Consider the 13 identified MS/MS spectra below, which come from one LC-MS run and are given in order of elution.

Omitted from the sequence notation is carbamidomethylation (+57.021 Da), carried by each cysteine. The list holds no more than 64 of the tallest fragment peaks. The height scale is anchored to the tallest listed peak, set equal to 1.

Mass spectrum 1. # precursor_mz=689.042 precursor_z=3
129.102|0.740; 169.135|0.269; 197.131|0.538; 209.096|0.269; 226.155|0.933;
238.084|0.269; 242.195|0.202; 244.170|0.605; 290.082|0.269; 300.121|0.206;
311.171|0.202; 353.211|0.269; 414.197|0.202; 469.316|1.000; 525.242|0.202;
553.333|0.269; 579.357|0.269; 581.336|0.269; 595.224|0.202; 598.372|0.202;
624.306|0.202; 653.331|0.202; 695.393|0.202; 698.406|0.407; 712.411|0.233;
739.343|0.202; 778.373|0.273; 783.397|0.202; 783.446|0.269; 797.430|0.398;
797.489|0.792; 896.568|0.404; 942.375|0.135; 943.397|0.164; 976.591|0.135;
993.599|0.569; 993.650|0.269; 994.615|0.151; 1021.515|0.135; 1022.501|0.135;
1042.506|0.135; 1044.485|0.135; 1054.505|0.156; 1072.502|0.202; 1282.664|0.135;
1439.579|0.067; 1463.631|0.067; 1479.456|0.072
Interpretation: IKELNNACEPVVTQPKPK
Probability correct: 90%
Intensity explained: 47%
Bond coverage: 7 of 17
From protein: Heat shock protein 105 kDa (HSPH1, A0A5F9CER0)
Protein positions: 790-807
Organism: Oryctolagus cuniculus
Fragment ions: 129.102 is y1-H2O, 226.155 is y2-H2O, 244.170 is y2, 469.316 is y4, 581.336 is b5-NH3, 712.411 is b6, 783.446 is b7, 797.489 is y7, 896.568 is y8, 976.591 is y9-NH3, 993.599 is y9, 1054.505 is b9-H2O, 1072.502 is b9, 1282.664 is y11

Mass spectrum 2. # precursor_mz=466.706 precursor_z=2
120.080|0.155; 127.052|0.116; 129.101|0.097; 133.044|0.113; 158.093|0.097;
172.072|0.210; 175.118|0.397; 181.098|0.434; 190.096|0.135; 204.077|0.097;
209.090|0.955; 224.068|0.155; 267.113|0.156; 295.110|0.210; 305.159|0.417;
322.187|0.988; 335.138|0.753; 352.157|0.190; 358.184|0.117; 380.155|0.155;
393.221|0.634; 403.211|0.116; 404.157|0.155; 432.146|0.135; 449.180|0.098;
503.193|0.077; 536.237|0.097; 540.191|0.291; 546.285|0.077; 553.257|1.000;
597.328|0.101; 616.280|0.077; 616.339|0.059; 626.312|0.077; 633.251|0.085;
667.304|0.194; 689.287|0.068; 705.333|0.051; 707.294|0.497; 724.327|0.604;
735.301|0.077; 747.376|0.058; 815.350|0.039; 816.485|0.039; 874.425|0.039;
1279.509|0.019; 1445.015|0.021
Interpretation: (pyro)-QPGNCAFR
Probability correct: 99%
Intensity explained: 67%
Bond coverage: 6 of 7
Fragment ions: 120.080 is Imm-F, 133.044 is Imm-C(cam), 158.093 is y1-NH3, 172.072 is internal GN, 175.118 is y1, 181.098 is a2, 209.090 is b2, 305.159 is y2-NH3, 322.187 is y2, 380.155 is b4, 393.221 is y3, 536.237 is y4-NH3, 540.191 is b5, 553.257 is y4, 667.304 is y5, 707.294 is y6-NH3, 724.327 is y6

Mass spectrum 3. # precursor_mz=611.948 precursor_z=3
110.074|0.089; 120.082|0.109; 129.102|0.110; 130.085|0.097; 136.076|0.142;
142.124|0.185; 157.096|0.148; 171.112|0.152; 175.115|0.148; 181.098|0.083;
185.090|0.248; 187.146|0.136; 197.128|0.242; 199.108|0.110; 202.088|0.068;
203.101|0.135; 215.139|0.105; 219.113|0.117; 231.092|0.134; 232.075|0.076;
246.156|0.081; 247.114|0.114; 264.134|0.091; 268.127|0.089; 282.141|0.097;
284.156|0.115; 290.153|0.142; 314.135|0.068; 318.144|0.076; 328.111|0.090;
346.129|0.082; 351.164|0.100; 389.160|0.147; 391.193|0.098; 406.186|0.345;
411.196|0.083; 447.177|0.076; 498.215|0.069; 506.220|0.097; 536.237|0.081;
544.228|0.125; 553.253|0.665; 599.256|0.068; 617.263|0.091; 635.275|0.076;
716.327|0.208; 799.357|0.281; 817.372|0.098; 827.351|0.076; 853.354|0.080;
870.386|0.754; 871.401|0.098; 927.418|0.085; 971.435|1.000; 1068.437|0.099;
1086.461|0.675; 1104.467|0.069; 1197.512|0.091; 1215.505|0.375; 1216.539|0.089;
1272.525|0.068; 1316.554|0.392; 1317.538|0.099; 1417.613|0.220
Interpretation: ITSPTTEDTATYFCAR
Probability correct: 99%
Intensity explained: 68%
Bond coverage: 9 of 15
Fragment ions: 120.082 is Imm-F, 136.076 is Imm-Y, 171.112 is internal PT-CO, 175.115 is y1, 181.098 is internal PT-H2O, 187.146 is a2, 197.128 is b2-H2O, 199.108 is internal PT, 203.101 is internal TT, 215.139 is b2, 232.075 is internal CA, 246.156 is y2, 284.156 is b3-H2O, 389.160 is y3-NH3, 406.186 is y3, 536.237 is y4-NH3, 544.228 is y9-NH3^2, 553.253 is y4, 617.263 is y10^2, 716.327 is y5, 799.357 is y6-H2O, 817.372 is y6, 870.386 is y7-H2O, 971.435 is y8-H2O, 1086.461 is y9-H2O, 1104.467 is y9, 1215.505 is y10-H2O, 1316.554 is y11-H2O, 1317.538 is y11-NH3, 1417.613 is y12-H2O

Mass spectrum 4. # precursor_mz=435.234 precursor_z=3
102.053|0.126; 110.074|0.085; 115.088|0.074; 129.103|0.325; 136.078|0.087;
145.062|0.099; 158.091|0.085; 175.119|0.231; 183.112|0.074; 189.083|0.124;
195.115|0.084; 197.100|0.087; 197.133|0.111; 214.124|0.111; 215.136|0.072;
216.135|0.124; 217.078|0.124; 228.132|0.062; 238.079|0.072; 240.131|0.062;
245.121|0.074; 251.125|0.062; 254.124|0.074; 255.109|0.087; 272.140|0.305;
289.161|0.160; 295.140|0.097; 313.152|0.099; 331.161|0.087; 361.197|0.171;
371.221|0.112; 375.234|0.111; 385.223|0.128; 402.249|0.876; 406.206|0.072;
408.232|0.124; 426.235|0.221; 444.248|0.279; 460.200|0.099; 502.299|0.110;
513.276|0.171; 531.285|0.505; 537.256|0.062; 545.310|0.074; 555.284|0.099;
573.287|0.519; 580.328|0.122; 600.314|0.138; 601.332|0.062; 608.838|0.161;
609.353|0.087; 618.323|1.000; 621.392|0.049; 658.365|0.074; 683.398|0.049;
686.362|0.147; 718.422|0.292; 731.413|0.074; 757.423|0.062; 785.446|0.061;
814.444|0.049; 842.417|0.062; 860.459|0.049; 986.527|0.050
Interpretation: KVTEDLLTDNR
Probability correct: 90%
Intensity explained: 29%
Bond coverage: 4 of 10
From protein: Signal recognition particle subunit SRP68 (SRP68, G1T0F6)
Protein positions: 108-118
Organism: Oryctolagus cuniculus
Fragment ions: 158.091 is y1-NH3, 175.119 is y1, 272.140 is y2-NH3, 289.161 is y2, 555.284 is b5-H2O, 573.287 is b5, 600.314 is y5-H2O, 618.323 is y5, 686.362 is b6, 731.413 is y6

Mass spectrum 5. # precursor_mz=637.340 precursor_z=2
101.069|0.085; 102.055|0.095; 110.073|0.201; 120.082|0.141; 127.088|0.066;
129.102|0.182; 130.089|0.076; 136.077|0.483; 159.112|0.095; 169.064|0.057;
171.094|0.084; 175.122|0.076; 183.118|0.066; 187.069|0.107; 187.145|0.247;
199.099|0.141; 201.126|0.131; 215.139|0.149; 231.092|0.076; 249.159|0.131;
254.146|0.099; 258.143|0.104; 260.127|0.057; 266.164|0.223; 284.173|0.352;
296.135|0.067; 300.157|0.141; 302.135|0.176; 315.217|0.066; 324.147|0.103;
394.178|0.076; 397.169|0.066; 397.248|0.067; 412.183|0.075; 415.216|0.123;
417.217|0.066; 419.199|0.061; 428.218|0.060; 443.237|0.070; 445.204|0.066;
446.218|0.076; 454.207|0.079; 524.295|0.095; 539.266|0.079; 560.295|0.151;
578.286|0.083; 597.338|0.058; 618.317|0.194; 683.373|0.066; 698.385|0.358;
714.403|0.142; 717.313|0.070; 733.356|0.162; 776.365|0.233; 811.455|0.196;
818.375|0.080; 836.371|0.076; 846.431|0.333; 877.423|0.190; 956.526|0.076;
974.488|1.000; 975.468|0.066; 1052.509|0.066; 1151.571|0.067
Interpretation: EGIYITEAIHK
Probability correct: 99%
Intensity explained: 34%
Bond coverage: 7 of 10
From protein: Arginase-1 (ARG1, Q95KM0)
Protein positions: 256-266
Organism: Oryctolagus cuniculus
Fragment ions: 102.055 is a1, 110.073 is Imm-H, 129.102 is y1-H2O, 130.089 is y1-NH3, 136.077 is Imm-Y, 169.064 is b2-H2O, 187.069 is b2, 284.173 is y2, 300.157 is b3, 302.135 is internal TEA, 397.248 is y3, 415.216 is internal ITEA, 445.204 is b4-H2O, 597.338 is y5, 698.385 is y6, 811.455 is y7, 877.423 is b8, 956.526 is y8-H2O

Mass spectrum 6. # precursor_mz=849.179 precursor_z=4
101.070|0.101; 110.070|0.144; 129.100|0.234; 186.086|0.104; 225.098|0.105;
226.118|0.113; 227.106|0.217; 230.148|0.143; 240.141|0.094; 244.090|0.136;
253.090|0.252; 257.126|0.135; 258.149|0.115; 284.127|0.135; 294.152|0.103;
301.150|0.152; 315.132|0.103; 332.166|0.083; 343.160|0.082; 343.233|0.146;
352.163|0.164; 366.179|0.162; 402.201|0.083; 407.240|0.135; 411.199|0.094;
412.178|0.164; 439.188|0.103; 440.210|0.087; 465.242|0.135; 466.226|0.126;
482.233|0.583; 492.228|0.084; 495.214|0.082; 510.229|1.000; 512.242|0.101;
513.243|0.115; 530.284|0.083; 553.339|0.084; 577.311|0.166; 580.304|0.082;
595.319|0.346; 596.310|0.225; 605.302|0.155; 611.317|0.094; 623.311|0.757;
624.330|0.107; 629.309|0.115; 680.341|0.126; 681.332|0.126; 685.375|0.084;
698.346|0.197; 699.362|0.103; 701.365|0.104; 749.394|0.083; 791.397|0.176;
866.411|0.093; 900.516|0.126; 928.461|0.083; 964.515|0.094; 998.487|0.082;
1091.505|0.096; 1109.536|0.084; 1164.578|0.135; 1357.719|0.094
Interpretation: ASVDHIPAKGQESPEGQAAVSGLEASKDQVLM(ox)K
Probability correct: 90%
Intensity explained: 56%
Bond coverage: 10 of 32
From protein: Semen coagulum protein (SVP200, A0A7M1IL81)
Protein positions: 618-650
Organism: Oryctolagus cuniculus
Fragment ions: 101.070 is Imm-Q, 110.070 is Imm-H, 230.148 is a3, 257.126 is internal GQA, 258.149 is b3, 294.152 is y2, 315.132 is internal GQE, 343.160 is internal DQV, 343.233 is y3-CH4SO, 352.163 is internal VDH, 366.179 is internal DHI, 402.201 is internal ASKD, 407.240 is y3, 465.242 is internal VDHI, 482.233 is a5, 492.228 is b5-H2O, 510.229 is b5, 595.319 is a6, 605.302 is b6-H2O, 611.317 is internal PAKGQE, 623.311 is b6, 749.394 is y6, 791.397 is b8, 866.411 is b17^2, 900.516 is y8-CH4SO, 928.461 is b19-H2O^2, 964.515 is y8, 1164.578 is y10

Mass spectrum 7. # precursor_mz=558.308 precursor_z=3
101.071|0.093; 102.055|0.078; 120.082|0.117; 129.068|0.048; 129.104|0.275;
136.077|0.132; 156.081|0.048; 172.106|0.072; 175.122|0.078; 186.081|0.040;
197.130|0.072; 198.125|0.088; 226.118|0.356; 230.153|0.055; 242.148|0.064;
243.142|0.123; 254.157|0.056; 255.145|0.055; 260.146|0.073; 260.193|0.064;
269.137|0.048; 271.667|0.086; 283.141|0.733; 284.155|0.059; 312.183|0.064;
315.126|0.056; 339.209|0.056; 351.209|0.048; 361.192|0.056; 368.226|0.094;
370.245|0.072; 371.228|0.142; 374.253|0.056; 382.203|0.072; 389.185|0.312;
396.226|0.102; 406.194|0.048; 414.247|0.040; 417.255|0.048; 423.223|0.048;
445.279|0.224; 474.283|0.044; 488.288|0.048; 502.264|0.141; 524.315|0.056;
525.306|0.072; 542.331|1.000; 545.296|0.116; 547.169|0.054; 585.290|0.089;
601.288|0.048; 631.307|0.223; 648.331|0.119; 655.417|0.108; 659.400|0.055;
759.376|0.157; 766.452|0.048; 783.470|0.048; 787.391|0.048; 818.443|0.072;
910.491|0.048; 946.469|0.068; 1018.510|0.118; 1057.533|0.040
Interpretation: MKPQYLEQLPGQLK
Probability correct: 90%
Intensity explained: 55%
Bond coverage: 6 of 13
From protein: Glutathione S-transferase (GSTM3, G1SXQ0)
Protein positions: 181-194
Organism: Oryctolagus cuniculus
Fragment ions: 101.071 is Imm-Q, 102.055 is Imm-E, 129.104 is y1-H2O, 136.077 is Imm-Y, 260.146 is b2, 260.193 is y2, 271.667 is y5^2, 283.141 is internal PGQ, 370.245 is y3-H2O, 371.228 is y3-NH3, 389.185 is internal PQY, 396.226 is internal QLPG, 445.279 is y4, 525.306 is y5-NH3, 542.331 is y5, 631.307 is internal PQYLE, 655.417 is y6, 766.452 is y7-NH3, 783.470 is y7, 1018.510 is b8

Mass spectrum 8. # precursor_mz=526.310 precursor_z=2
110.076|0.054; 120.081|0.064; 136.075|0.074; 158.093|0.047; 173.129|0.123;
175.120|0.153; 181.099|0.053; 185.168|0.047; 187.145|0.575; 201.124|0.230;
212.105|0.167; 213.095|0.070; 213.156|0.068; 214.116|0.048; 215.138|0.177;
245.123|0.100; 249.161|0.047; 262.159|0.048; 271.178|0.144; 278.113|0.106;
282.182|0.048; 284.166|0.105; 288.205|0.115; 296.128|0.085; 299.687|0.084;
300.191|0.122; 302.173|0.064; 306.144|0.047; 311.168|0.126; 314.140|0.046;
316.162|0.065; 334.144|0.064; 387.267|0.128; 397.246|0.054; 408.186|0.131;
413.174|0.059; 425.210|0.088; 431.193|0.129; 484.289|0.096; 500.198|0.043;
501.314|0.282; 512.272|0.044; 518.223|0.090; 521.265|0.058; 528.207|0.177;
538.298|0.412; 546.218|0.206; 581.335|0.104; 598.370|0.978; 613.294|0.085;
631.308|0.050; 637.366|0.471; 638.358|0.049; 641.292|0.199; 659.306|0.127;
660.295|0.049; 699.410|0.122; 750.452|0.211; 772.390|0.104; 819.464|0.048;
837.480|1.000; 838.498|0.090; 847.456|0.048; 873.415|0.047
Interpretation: TLSLVLYSR
Probability correct: 99%
Intensity explained: 46%
Bond coverage: 6 of 8
From protein: Vitamin D-binding protein (GC, P53789)
Protein positions: 42-50
Organism: Oryctolagus cuniculus
Fragment ions: 136.075 is Imm-Y, 158.093 is y1-NH3, 173.129 is internal LS-CO, 175.120 is y1, 187.145 is a2, 201.124 is internal LS, 215.138 is b2, 245.123 is y2-NH3, 282.182 is internal SLV-H2O, 300.191 is internal SLV, 302.173 is b3, 397.246 is b4-H2O, 408.186 is y3-NH3, 425.210 is y3, 521.265 is y4-NH3, 538.298 is y4, 637.366 is y5, 750.452 is y6, 819.464 is y7-H2O, 837.480 is y7

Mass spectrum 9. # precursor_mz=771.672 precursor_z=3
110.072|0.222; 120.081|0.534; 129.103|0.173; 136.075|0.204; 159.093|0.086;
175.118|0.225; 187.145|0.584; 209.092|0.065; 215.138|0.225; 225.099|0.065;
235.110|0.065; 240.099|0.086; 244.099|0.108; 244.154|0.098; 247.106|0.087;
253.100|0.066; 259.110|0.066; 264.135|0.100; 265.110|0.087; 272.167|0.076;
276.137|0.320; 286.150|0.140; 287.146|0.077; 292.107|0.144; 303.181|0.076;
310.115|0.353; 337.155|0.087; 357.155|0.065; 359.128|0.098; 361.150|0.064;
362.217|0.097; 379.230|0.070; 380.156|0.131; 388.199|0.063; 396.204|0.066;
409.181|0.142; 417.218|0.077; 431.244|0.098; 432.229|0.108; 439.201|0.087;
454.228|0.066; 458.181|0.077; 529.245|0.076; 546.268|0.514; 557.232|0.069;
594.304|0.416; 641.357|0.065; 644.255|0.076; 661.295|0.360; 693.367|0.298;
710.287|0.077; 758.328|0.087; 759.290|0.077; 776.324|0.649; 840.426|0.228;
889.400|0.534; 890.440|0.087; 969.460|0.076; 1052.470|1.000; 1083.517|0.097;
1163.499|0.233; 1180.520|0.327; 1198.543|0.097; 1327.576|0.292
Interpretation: GDHVWDGNSFDNEFVYQQR
Probability correct: 99%
Intensity explained: 33%
Bond coverage: 12 of 18
From protein: Peptidylglycine alpha-amidating monooxygenase (PAM, G1SFR5)
Protein positions: 533-551
Organism: Oryctolagus cuniculus
Fragment ions: 110.072 is Imm-H, 120.081 is Imm-F, 136.075 is Imm-Y, 159.093 is Imm-W, 175.118 is y1, 286.150 is y2-NH3, 292.107 is b3-H2O, 303.181 is y2, 310.115 is b3, 409.181 is b4, 431.244 is y3, 594.304 is y4, 693.367 is y5, 710.287 is b6, 840.426 is y6, 969.460 is y7, 1083.517 is y8, 1180.520 is y9-H2O, 1198.543 is y9

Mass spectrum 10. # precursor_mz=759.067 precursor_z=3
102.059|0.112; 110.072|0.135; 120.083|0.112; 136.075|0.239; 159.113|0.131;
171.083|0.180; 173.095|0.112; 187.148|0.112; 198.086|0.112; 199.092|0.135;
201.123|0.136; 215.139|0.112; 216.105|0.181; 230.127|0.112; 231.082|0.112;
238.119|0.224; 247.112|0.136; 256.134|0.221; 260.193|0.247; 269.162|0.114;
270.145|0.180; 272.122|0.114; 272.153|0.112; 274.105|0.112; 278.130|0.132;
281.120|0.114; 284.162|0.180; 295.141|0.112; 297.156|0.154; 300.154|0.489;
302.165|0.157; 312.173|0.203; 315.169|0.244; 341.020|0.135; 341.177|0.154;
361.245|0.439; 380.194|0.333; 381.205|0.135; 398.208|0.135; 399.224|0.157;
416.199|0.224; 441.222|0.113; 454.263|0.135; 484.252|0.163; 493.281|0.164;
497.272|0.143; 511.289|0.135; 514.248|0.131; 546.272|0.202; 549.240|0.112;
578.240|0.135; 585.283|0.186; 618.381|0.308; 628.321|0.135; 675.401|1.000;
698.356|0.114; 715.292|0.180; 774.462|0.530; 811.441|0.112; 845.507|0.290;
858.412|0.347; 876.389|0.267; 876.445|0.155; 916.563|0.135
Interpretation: AEVVM(ox)TQTPASVEAAVGGTVTIK
Probability correct: 90%
Intensity explained: 35%
Bond coverage: 8 of 22
Fragment ions: 173.095 is a2, 260.193 is y2, 270.145 is internal TPA, 272.122 is internal EAA, 300.154 is b3, 361.245 is y3, 399.224 is b4, 618.381 is y6, 675.401 is y7, 774.462 is y8, 845.507 is y9, 858.412 is b8-H2O

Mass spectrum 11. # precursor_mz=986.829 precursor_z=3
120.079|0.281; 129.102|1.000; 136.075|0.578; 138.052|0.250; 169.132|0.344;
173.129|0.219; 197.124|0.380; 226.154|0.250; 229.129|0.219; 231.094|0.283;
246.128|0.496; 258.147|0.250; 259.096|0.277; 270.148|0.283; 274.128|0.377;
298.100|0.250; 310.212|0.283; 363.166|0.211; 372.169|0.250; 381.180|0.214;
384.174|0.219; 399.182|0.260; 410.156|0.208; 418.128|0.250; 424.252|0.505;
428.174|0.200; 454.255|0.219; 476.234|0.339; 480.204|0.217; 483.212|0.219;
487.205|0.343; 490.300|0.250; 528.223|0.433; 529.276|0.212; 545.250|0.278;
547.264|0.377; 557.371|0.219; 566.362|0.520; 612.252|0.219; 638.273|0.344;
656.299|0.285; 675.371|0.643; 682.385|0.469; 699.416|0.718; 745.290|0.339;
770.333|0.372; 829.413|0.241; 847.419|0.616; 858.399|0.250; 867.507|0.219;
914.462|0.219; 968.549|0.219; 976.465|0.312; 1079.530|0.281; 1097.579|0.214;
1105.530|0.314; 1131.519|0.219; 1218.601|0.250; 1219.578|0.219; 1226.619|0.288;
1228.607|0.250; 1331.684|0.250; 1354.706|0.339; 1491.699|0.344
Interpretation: KFPVLNPATEEQICLIEEGDKADVDK
Probability correct: 99%
Intensity explained: 40%
Bond coverage: 14 of 25
Fragment ions: 120.079 is Imm-F, 129.102 is y1-H2O, 310.212 is internal PVL, 424.252 is internal PVLN, 476.234 is y4, 547.264 is y5, 675.371 is y6, 682.385 is b6-NH3, 699.416 is b6, 829.413 is y8-H2O, 847.419 is y8, 858.399 is y15-NH3^2, 867.507 is b8, 968.549 is b9, 976.465 is y9, 1097.579 is b10, 1218.601 is y11, 1226.619 is b11, 1331.684 is y12, 1354.706 is b12, 1491.699 is y13

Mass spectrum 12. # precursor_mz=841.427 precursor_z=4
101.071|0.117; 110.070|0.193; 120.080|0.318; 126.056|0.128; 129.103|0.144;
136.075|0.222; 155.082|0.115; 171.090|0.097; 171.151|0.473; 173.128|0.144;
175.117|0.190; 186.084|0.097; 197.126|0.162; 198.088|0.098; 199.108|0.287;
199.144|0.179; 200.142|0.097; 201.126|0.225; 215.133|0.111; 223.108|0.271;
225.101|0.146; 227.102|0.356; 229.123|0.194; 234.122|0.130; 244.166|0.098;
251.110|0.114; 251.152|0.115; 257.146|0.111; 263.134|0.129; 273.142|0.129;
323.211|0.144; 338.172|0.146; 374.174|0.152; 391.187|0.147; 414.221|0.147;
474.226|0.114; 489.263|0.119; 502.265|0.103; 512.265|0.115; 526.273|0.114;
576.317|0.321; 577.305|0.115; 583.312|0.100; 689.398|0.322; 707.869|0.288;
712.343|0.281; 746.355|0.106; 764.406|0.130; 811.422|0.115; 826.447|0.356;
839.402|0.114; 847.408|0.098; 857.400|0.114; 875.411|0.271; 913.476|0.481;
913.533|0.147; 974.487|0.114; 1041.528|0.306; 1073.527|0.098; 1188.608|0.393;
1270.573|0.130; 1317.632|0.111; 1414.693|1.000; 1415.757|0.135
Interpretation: VVEANFLHYPTQSYVSLPEFQSHLSSINR
Probability correct: 90%
Intensity explained: 53%
Bond coverage: 12 of 28
From protein: Carbonic anhydrase 6 (G1T3M6)
Protein positions: 418-446
Organism: Oryctolagus cuniculus
Fragment ions: 101.071 is Imm-Q, 110.070 is Imm-H, 120.080 is Imm-F, 136.075 is Imm-Y, 171.151 is a2, 175.117 is y1, 199.108 is internal PT, 199.144 is b2, 227.102 is internal PE, 263.134 is internal YV, 512.265 is y9-H2O^2, 576.317 is y5, 689.398 is y6, 707.869 is y12^2, 764.406 is y13^2, 826.447 is y7, 913.476 is y8, 1041.528 is y9, 1073.527 is b9, 1188.608 is y10, 1317.632 is y11, 1414.693 is y12

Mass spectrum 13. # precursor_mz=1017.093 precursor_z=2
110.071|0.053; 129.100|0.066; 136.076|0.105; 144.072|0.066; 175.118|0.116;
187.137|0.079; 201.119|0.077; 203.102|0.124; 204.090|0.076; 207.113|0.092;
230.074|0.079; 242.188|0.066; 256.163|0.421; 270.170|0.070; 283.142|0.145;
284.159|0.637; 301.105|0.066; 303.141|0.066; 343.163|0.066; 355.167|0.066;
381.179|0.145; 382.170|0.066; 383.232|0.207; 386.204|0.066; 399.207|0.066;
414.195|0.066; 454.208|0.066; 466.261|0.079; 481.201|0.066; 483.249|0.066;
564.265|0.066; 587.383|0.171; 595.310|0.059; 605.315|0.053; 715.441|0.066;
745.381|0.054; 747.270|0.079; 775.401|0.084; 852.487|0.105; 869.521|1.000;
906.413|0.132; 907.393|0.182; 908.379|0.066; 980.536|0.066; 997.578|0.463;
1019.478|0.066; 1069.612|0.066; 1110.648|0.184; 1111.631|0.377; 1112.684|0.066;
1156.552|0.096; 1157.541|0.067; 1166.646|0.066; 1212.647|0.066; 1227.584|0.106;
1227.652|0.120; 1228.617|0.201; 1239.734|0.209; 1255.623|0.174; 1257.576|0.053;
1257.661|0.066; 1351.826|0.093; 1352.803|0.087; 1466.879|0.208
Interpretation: (ac)-AGLVANNLKLQPGQSLLVR
Probability correct: 99%
Intensity explained: 43%
Bond coverage: 9 of 18
From protein: Galectin (LGALS1, G1TPZ1)
Protein positions: 2-20
Organism: Oryctolagus cuniculus
Fragment ions: 175.118 is y1, 256.163 is a3, 284.159 is b3, 383.232 is b4, 386.204 is internal GQSL, 587.383 is y5, 715.441 is y6, 852.487 is y8-NH3, 869.521 is y8, 980.536 is y9-NH3, 997.578 is y9, 1110.648 is y10, 1351.826 is y12

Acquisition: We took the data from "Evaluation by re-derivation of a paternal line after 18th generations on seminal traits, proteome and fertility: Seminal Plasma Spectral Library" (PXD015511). The sample was taken from Oryctolagus cuniculus. Sample conditions: strain: paternal line R; material: seminal plasma; extract: 1D SDS-PAGE gel slices, in-gel trypsin digest. For digestion, trypsin was used. MS instrument: TripleTOF 5600.